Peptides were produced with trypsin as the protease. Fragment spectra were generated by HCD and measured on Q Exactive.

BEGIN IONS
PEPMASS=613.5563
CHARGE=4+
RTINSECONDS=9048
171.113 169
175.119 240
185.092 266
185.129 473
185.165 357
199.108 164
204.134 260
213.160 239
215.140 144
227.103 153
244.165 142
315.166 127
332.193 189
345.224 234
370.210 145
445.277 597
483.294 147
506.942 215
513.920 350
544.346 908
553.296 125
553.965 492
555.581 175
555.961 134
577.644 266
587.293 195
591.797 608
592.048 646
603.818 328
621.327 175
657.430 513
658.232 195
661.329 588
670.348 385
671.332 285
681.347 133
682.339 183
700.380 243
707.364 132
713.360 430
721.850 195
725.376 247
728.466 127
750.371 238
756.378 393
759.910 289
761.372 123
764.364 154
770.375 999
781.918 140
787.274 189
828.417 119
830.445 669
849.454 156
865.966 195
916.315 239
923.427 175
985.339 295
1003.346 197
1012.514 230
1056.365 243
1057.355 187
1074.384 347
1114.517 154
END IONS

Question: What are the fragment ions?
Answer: y1 +R at 175.12, y3 +GL at 345.22, y10 2+ at 553.30, y11 2+ +T at 603.82, y12 2+ +D at 661.33, y13 2+ +K at 725.38, y14 2+ +L at 781.92, y15 2+ +P at 830.45, y15 3+ at 553.97, y16 2+ +A at 865.97, y16 3+ at 577.64, y17 3+ +M at 621.33, y18 3+ +F at 670.35, y19 3+ +E at 713.36, y20 3+ +E at 756.38, y21 4+ +P at 591.80, b2 +SP at 185.09, y21 4+ iso1 at 592.05

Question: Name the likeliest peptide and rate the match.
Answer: SPEEFMAPLKDTASAPYRN[Deamidated]GLR
Match probability: 0.90